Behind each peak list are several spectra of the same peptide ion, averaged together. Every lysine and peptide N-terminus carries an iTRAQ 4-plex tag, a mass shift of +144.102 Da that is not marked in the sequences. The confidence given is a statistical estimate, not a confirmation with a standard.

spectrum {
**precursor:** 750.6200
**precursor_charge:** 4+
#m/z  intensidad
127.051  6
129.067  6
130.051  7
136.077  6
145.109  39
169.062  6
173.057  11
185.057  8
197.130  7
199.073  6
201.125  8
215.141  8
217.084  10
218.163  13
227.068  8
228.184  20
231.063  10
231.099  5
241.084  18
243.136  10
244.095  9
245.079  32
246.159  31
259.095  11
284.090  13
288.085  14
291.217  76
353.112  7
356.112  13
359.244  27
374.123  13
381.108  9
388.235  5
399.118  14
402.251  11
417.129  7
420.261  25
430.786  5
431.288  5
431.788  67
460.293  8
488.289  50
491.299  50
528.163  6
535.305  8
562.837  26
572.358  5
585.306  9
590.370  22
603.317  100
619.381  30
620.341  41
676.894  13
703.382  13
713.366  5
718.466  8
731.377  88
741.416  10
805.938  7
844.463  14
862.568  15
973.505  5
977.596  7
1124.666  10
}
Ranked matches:
* TLEDQLEGDDEEEDIFDKVAEK [99%]
PTMs: only the fixed ones
Molecular formula: C120[13C]9H203N28[15N]3O50
Order not fixed by the main ion series: G8-E11
Annotated peaks: 145.11 is whole tag, 173.06 is internal GD, 215.14 is internal LE-CO, 217.08 is internal ED-CO, 218.16 is a1, 227.07 is internal ED-H2O, 231.06 is internal DD, 231.10 is internal EE-CO, 241.08 is internal EE-H2O, 243.14 is internal LE, 244.10 is internal DQ, 245.08 is internal ED, 246.16 is b1, 259.10 is internal EE, 288.09 is internal GDD, 291.22 is y1, 356.11 is internal DEE-H2O, 359.24 is b2, 374.12 is internal DEE, 388.24 is internal DK, 402.25 is y2-H2O, 417.13 is internal EGDD, 420.26 is y2, 431.79 is y5²⁺, 460.29 is a3, 488.29 is b3, 491.30 is y3, 535.31 is internal FDK, 562.84 is y7²⁺, 572.36 is y4-H2O, 585.31 is b4-H2O, 590.37 is y4, 603.32 is b4, 619.38 is y8²⁺, 676.89 is y9²⁺, 703.38 is a5, 713.37 is b5-H2O, 731.38 is b5, 741.42 is y10²⁺, 805.94 is y11²⁺, 844.46 is b6, 862.57 is y5, 973.51 is b7, 977.60 is y6, 1124.67 is y7

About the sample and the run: Species: Plasmodium falciparum. How were the ions fragmented? By HCD.